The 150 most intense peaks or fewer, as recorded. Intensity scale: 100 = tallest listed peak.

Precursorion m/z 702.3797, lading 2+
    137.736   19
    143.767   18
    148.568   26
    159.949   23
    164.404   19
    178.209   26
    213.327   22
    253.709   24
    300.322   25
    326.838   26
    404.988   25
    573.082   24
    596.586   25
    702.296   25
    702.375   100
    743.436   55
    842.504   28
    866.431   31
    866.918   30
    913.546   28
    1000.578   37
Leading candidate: [+42.0106]-VDFSAVTKPIER (90%)
Chemical formula: C63H102N16O20 | Theoretical neutral mass: 1402.7456 Da | Mass error: -0.6 ppm | Backbone bonds with an ion: 4 of 11 | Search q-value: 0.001 | Protein: Long-chain acyl-CoA synthase (MSMEI_3678, I7G3K0) | Position in protein: 2-13 | Species: Mycolicibacterium smegmatis | Precursor neutral mass: 1402.745 Da | Residues the ladder does not order: V1-F3, T7-R12
Peak assignments: 743.44 (y6), 842.50 (y7), 913.55 (y8), 1000.58 (y9), 702.38 (precursor(2+))

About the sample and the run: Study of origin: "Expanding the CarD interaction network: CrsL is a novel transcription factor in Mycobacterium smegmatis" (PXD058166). The sample was sourced from Mycolicibacterium smegmatis. Enzyme used for proteolysis: trypsin. Acquisition details: instrument Orbitrap Fusion Lumos, fragmentation HCD.